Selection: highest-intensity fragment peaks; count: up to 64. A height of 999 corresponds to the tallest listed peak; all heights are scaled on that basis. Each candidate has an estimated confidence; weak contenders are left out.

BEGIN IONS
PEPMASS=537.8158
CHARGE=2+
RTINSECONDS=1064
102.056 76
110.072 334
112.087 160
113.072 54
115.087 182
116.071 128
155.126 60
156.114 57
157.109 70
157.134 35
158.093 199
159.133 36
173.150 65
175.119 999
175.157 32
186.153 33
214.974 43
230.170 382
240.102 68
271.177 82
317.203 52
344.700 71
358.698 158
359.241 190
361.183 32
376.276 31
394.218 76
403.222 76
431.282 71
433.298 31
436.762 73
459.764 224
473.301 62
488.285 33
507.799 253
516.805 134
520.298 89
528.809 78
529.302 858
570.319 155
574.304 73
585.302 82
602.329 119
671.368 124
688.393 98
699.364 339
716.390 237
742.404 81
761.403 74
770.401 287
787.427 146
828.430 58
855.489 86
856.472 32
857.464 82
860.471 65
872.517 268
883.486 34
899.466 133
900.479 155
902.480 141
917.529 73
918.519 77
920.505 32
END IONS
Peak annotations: 175.119 is y1 +R, 359.241 is y3 +AI, 488.285 is y4 +E, 602.329 is y5 +N, 317.203 is b1 +(tmt)-S, 473.301 is b2 +R, 716.390 is b4 +NE, 358.698 is b4^2, 787.427 is b5 +A, 394.218 is b5^2, 157.109 is y1-H2O, 158.093 is y1-NH3, 271.177 is y2-NH3, 585.302 is y5-NH3, 570.319 is b3-NH3, 699.364 is b4-NH3, 770.401 is b5-NH3, 883.486 is b6-NH3, 688.393 is a4, 528.809 is parent-H2O^2, 529.302 is parent-NH3^2, 102.056 is Imm-E, 112.087 is Imm-R-NH3, 230.170 is intact tag
Match: (tmt)-SRNEAIR (50%); (tmt)-SRNEALR (50%)
Mass alone cannot separate the I and L versions.

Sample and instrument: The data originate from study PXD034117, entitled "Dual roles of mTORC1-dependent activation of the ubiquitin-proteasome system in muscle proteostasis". Sampled organism(s): Mus musculus. Experimental condition: material: skeletal muscle. The protease here was trypsin. Spectra from Q Exactive HF.